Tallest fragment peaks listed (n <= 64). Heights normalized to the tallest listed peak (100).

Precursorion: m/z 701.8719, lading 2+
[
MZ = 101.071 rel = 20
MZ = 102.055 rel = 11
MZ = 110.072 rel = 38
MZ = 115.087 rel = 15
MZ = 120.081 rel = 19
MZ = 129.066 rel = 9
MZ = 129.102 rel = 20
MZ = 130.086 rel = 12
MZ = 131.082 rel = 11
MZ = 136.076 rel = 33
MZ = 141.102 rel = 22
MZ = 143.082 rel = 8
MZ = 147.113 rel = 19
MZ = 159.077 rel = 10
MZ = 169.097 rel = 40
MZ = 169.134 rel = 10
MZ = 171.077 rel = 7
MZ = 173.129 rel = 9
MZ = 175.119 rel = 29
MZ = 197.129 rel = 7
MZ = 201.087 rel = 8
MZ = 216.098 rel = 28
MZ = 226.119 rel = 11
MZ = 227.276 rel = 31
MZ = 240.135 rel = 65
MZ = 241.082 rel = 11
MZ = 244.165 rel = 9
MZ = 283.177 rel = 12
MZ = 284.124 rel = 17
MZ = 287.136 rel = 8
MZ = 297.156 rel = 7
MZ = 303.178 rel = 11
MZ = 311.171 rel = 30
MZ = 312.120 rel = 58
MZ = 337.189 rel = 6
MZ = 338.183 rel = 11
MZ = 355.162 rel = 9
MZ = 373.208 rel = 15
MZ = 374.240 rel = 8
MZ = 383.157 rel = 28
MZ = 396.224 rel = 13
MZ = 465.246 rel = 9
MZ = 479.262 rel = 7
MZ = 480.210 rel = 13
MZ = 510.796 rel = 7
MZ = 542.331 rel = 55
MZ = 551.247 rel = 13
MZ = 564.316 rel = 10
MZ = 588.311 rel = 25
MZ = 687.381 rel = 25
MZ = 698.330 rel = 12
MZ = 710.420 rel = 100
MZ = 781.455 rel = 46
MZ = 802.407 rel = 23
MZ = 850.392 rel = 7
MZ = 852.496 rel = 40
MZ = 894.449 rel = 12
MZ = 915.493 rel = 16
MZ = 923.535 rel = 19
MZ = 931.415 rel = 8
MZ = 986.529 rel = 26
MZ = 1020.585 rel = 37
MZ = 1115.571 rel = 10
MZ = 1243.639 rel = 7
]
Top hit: (pyro)-QEAAPAAAPAPAAGVK
Assignment confidence: 99%
Other contenders: nothing close
Elemental formula: C62H99N17O20
Precursor error: +2.9 ppm
Matched intensity: 54%
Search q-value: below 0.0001
Neutral mass: 1401.729 Da
Stretches of unproven order: Q1-E2, P9-A10, P11-A12, A13-V15
Labelled peaks:
[
MZ = 101.071 rel = 20 annotation = Q immonium
MZ = 102.055 rel = 11 annotation = E immonium
MZ = 110.072 rel = 38 annotation = none
MZ = 115.087 rel = 15 annotation = none
MZ = 120.081 rel = 19 annotation = none
MZ = 129.066 rel = 9 annotation = none
MZ = 129.102 rel = 20 annotation = y1-H2O
MZ = 130.086 rel = 12 annotation = y1-NH3
MZ = 131.082 rel = 11 annotation = none
MZ = 136.076 rel = 33 annotation = none
MZ = 141.102 rel = 22 annotation = none
MZ = 143.082 rel = 8 annotation = none
MZ = 147.113 rel = 19 annotation = y1
MZ = 159.077 rel = 10 annotation = none
MZ = 169.097 rel = 40 annotation = none
MZ = 169.134 rel = 10 annotation = none
MZ = 171.077 rel = 7 annotation = none
MZ = 173.129 rel = 9 annotation = none
MZ = 175.119 rel = 29 annotation = none
MZ = 197.129 rel = 7 annotation = none
MZ = 201.087 rel = 8 annotation = none
MZ = 216.098 rel = 28 annotation = none
MZ = 226.119 rel = 11 annotation = none
MZ = 227.276 rel = 31 annotation = none
MZ = 240.135 rel = 65 annotation = int(AAP)
MZ = 241.082 rel = 11 annotation = b2
MZ = 244.165 rel = 9 annotation = none
MZ = 283.177 rel = 12 annotation = none
MZ = 284.124 rel = 17 annotation = a3
MZ = 287.136 rel = 8 annotation = none
MZ = 297.156 rel = 7 annotation = int(PAAG)
MZ = 303.178 rel = 11 annotation = none
MZ = 311.171 rel = 30 annotation = int(AAPA)
MZ = 312.120 rel = 58 annotation = b3
MZ = 337.189 rel = 6 annotation = int(APAP)
MZ = 338.183 rel = 11 annotation = none
MZ = 355.162 rel = 9 annotation = a4
MZ = 373.208 rel = 15 annotation = none
MZ = 374.240 rel = 8 annotation = y4
MZ = 383.157 rel = 28 annotation = b4
MZ = 396.224 rel = 13 annotation = int(PAAGV)
MZ = 465.246 rel = 9 annotation = int(PAPAAG)
MZ = 479.262 rel = 7 annotation = int(PAAAPA)
MZ = 480.210 rel = 13 annotation = b5
MZ = 510.796 rel = 7 annotation = y12²⁺
MZ = 542.331 rel = 55 annotation = y6
MZ = 551.247 rel = 13 annotation = b6
MZ = 564.316 rel = 10 annotation = none
MZ = 588.311 rel = 25 annotation = none
MZ = 687.381 rel = 25 annotation = none
MZ = 698.330 rel = 12 annotation = none
MZ = 710.420 rel = 100 annotation = y8
MZ = 781.455 rel = 46 annotation = y9
MZ = 802.407 rel = 23 annotation = none
MZ = 850.392 rel = 7 annotation = none
MZ = 852.496 rel = 40 annotation = y10
MZ = 894.449 rel = 12 annotation = none
MZ = 915.493 rel = 16 annotation = none
MZ = 923.535 rel = 19 annotation = y11
MZ = 931.415 rel = 8 annotation = none
MZ = 986.529 rel = 26 annotation = none
MZ = 1020.585 rel = 37 annotation = y12
MZ = 1115.571 rel = 10 annotation = none
MZ = 1243.639 rel = 7 annotation = none
]

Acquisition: Proteolytic enzyme: trypsin. Fragmented using HCD.